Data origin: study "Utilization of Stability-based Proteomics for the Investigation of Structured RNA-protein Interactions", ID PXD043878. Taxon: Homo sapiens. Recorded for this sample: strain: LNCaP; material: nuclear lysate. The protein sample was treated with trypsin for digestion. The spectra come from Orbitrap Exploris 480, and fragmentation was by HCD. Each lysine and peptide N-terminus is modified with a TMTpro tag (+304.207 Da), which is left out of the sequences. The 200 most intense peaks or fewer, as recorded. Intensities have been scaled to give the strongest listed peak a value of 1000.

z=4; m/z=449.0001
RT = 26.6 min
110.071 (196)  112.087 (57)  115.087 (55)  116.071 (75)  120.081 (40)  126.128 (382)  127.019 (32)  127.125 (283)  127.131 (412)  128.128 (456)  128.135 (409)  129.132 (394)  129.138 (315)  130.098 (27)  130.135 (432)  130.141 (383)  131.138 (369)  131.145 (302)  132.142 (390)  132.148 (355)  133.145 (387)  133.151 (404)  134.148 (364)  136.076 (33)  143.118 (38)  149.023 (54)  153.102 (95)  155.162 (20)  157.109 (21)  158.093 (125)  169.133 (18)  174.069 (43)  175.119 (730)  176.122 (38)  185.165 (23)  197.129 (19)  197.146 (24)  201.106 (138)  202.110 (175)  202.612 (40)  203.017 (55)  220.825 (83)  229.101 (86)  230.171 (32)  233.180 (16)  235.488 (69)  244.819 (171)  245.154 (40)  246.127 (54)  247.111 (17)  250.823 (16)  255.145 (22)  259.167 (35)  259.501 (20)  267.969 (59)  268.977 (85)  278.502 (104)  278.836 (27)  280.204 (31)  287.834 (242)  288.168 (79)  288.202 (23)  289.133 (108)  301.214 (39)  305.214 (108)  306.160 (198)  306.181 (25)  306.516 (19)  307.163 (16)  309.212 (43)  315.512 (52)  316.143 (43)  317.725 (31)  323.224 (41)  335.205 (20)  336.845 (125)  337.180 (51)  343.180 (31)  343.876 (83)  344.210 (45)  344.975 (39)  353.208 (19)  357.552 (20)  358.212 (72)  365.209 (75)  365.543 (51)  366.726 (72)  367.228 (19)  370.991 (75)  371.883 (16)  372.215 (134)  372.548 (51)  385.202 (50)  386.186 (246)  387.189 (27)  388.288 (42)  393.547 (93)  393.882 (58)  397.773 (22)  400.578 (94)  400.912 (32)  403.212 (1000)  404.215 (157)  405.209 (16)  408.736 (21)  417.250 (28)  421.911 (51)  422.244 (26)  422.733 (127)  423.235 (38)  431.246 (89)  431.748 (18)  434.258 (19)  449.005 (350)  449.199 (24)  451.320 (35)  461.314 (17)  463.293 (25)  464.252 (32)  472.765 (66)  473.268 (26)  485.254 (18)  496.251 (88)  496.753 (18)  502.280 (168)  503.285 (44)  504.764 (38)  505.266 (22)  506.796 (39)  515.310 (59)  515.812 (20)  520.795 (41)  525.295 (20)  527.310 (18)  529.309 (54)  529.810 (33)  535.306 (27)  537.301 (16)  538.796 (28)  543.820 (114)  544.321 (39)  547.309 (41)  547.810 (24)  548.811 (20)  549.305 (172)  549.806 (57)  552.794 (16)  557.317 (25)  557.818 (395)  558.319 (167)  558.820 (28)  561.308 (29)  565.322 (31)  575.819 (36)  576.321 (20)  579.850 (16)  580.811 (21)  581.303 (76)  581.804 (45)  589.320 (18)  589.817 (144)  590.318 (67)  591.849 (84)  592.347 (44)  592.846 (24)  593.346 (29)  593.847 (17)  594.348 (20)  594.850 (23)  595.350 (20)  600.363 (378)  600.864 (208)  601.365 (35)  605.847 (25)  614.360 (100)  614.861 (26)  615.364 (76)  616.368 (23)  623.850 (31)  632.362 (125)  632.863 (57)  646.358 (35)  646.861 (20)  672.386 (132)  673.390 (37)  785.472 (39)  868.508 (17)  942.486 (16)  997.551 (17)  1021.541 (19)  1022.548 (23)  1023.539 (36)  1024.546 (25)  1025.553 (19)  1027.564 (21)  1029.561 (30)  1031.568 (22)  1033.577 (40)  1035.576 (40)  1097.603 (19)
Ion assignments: y1 +R = 175.119, y2 +M = 306.160, y3 +P = 403.212, y3^2 = 202.110, y4 +V = 502.280, y6 +GL = 672.386, y7 +L = 785.472, b1 +R = 461.314, b2^2 +R = 309.212, b3^2 +D = 366.726, b3^3 = 244.819, b4^2 +E = 431.246, b4^3 = 287.834, b5^2 +M(+15.99) = 504.764, b5^3 = 336.845, b6^2 +L = 561.308, b7^2 +G = 589.817, b7^3 = 393.547, b8^2 +L = 646.358, y1-H2O = 157.109, y1-NH3 = 158.093, y2-NH3 = 289.133, y3-H2O = 385.202, y3-NH3 = 386.186, y4-NH3 = 485.254, y8-CH4SO = 868.508, y9-CH4SO = 997.551, b3-NH3^2 = 358.212, b4-NH3^2 = 422.733, b5-NH3^2 = 496.251, b6-NH3^2 = 552.794, b7-H2O^2 = 580.811, b7-NH3^2 = 581.303, p^4 = 449.005, internal VP-CO = 169.133, internal VP = 197.129, internal PM-CO = 201.106, internal PM = 229.101, R-NH3 immonium = 112.087, tag ion = 305.214, reporter = 126.128, reporter = 127.125, reporter = 127.131, reporter = 128.128, reporter = 128.135, reporter = 129.132, reporter = 129.138, reporter = 130.135, reporter = 130.141, reporter = 131.138, reporter = 131.145, reporter = 132.142, reporter = 132.148, reporter = 133.145, reporter = 133.151, reporter = 134.148, y1 isotope = 176.122, y3^2 isotope = 202.612, b3^3 isotope = 245.154, b4^3 isotope = 288.168, y2 isotope = 307.163, b5^3 isotope = 337.180, b3^2 isotope = 367.228, y3-NH3 isotope = 387.189, b7^3 isotope = 393.882, y3 isotope = 404.215, b4-NH3^2 isotope = 423.235, b4^2 isotope = 431.748, b5-NH3^2 isotope = 496.753, y4 isotope = 503.285, b5^2 isotope = 505.266, b7-NH3^2 isotope = 581.804, b7^2 isotope = 590.318, b8^2 isotope = 646.861, y6 isotope = 673.390
Assignment: RRDEM(+15.99)LGLVPMR
Conf.: 99%
Error: -3.3 ppm
Backbone bonds with an ion: 11 of 11
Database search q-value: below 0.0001
Source protein: DNA repair protein RAD50 (RAD50, Q92878)
Location: 725-736
Order not shown by the fragments: none